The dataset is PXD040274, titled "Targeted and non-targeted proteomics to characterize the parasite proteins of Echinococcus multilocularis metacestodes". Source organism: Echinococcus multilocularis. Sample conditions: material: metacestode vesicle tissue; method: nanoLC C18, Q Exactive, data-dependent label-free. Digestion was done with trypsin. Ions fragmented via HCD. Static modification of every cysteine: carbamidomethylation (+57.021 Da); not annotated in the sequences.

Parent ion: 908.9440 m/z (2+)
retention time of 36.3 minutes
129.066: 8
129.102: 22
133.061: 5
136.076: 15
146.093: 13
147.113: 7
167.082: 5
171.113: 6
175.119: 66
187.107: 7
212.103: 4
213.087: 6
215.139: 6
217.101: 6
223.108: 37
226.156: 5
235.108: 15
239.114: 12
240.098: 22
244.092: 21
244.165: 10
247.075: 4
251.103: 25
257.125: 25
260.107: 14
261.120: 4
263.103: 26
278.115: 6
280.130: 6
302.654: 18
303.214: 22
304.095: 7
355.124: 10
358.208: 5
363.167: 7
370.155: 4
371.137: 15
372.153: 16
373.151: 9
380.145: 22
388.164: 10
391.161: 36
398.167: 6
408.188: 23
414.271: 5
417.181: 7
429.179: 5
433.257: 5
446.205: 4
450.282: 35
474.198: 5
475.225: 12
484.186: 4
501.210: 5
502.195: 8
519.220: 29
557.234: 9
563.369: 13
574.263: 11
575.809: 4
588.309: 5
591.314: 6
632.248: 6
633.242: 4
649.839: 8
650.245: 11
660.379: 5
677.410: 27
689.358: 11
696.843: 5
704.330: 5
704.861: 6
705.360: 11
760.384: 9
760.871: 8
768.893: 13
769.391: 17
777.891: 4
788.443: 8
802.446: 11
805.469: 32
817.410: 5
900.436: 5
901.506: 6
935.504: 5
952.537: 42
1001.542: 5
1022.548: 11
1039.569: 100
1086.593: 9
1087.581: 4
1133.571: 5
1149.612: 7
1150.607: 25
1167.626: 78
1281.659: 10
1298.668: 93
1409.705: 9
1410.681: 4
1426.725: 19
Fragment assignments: 175.119 y_1 +R; 303.214 y_2 +K; 450.282 y_3 +F; 563.369 y_4 +L; 677.410 y_5 +N; 805.469 y_6 +Q; 952.537 y_7 +F; 1039.569 y_8 +S; 1167.626 y_9 +Q; 1298.668 y_10 +M; 649.839 y_10++; 1426.725 y_11 +Q; 777.891 y_12++ +Q; 263.103 b_2 +FD; 391.161 b_3 +Q; 519.220 b_4 +Q; 433.257 y_3-NH3; 660.379 y_5-NH3; 788.443 y_6-NH3; 935.504 y_7-NH3; 1022.548 y_8-NH3; 1149.612 y_9-H2O; 1150.607 y_9-NH3; 575.809 y_9-NH3++; 1409.705 y_11-NH3; 704.861 y_11-H2O++; 705.360 y_11-NH3++; 768.893 y_12-H2O++; 373.151 b_3-H2O; 501.210 b_4-H2O; 502.195 b_4-NH3; 632.248 b_5-H2O; 235.108 a_2; 363.167 a_3; 900.436 p-NH3++; 244.092 internal-DQ; 257.125 internal-QQ; 260.107 internal-QM; 372.153 internal-DQQ; 388.164 internal-QQM; 769.391 y_12-H2O++ isotope
Leading candidate: FDQQMQSFQNLFKR
Match probability: 0.99
Modifications: none | Intensity explained: 63% | Bonds covered: 12 of 13 | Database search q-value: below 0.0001 | Protein: UTP--glucose-1-phosphate uridylyltransferase (EmuJ_000843500, A0A068Y7S5) | Location: 38-51 | Species: Echinococcus multilocularis | Measured neutral mass: 1815.873 Da | Order not shown by the fragments: F1-D2